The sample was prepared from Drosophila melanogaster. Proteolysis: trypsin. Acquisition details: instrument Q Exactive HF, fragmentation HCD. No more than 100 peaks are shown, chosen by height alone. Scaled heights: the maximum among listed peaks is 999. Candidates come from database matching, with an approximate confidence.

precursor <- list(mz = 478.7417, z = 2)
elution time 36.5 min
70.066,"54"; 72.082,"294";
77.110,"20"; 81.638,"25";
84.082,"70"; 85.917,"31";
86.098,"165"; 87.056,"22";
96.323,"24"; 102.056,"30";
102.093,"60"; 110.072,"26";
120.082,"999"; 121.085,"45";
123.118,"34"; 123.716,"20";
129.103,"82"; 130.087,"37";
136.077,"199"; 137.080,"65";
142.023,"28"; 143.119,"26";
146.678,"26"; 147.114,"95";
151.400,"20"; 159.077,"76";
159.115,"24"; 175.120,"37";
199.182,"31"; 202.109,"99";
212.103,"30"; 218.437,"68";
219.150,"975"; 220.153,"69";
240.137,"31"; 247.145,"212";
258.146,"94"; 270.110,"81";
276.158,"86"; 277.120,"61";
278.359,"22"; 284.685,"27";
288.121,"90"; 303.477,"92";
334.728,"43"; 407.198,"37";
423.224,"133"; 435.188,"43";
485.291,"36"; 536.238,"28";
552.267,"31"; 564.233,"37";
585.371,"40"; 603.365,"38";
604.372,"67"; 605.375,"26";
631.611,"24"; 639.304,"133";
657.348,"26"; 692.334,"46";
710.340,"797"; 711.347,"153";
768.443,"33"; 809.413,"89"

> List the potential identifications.
#1 FVASEFEK, almost certain

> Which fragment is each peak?
m/z 147.11: y1 +K
m/z 276.16: y2 +E
m/z 423.22: y3 +F
m/z 552.27: y4 +E
m/z 639.30: y5 +S
m/z 710.34: y6 +A
m/z 809.41: y7 +V
m/z 247.15: b2 +FV
m/z 129.10: y1-H2O
m/z 130.09: y1-NH3
m/z 258.15: y2-H2O
m/z 692.33: y6-H2O
m/z 219.15: a2
m/z 159.08: int AS
m/z 270.11: int ASE-H2O
m/z 277.12: int EF
m/z 288.12: int ASE
m/z 435.19: int ASEF
m/z 72.08: imm(V)
m/z 84.08: imm(K-NH3)
m/z 102.06: imm(E)
m/z 120.08: imm(F)
m/z 121.09: imm(F) isotope
m/z 220.15: a2 isotope
m/z 711.35: y6 isotope

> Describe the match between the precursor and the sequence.
Expected m/z 478.7398; deviation +3.9 ppm.

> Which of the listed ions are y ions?
y1, y2, y3, y4, y5, y6 and y7.